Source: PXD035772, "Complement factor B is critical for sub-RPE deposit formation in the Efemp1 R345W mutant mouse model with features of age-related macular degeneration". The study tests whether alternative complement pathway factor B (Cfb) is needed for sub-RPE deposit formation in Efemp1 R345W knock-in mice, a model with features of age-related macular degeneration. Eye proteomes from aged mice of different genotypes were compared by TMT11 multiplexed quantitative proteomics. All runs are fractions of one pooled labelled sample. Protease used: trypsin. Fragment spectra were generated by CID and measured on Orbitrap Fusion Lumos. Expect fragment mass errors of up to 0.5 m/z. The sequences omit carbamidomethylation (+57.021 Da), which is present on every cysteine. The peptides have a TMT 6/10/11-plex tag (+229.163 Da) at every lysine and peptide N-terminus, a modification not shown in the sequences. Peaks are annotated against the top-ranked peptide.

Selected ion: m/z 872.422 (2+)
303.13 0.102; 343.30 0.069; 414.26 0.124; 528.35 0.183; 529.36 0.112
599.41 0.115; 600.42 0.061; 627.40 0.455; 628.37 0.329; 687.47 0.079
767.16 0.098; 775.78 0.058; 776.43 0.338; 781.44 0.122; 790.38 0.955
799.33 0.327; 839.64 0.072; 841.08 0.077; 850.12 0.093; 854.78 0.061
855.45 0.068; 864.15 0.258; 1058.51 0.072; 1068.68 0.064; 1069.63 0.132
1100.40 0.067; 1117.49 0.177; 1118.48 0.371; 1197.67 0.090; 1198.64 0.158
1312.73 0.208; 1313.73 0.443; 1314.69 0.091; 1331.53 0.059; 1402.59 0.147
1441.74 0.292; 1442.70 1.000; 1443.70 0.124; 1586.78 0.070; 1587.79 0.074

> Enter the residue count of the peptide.
Number of residues: 13.

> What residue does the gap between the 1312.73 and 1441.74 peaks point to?
The gap equals 129.01 and corresponds to glutamate (E), which has a residue mass of 129.04.

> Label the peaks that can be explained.
mz,ion
303.13,y2+ +HF
1117.49,y9+
343.30,b1+ +I
414.26,b2+ +A
528.35,b3+ +N
627.40,b4+ +V
1068.68,b8+
1197.67,b9+ +E
1312.73,b10+ +D
1441.74,b11+ +E
790.38,b12++ +H
1100.40,y9-NH3+
599.41,a4+

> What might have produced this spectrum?
IANVPNTEEDEHF (near certain, 99%)

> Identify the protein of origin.
Rod cGMP-specific 3',5'-cyclic phosphodiesterase subunit alpha (Pde6a, P27664), residues 150 to 162.

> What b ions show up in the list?
b1, b2, b3, b4, b8, b9, b10, b11 and b12.

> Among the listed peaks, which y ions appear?
y2 and y9.